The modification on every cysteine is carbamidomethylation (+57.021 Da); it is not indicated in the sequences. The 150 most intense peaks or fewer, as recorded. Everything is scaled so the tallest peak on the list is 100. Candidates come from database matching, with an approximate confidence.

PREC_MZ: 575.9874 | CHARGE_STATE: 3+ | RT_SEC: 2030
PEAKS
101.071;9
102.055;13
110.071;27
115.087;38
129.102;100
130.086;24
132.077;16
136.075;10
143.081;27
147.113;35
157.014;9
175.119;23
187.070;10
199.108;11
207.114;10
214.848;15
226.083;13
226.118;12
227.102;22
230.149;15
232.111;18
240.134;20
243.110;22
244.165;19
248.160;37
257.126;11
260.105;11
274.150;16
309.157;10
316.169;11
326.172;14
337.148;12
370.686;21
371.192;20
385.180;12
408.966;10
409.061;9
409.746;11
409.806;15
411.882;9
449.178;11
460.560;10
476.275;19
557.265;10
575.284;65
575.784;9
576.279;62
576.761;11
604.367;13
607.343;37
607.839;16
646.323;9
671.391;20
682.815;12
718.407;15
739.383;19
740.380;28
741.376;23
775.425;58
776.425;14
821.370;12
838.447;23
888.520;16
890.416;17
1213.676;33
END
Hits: not identified

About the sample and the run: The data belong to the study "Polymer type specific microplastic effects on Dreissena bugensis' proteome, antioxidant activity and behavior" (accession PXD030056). The biological source of the sample is Dreissena rostriformis bugensis. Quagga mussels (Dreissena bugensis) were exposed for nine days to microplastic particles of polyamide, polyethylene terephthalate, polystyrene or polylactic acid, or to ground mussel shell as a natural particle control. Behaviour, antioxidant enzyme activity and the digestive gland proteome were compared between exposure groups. Sample details: material: digestive gland. Digestion: trypsin. Instrument: Q Exactive HF-X.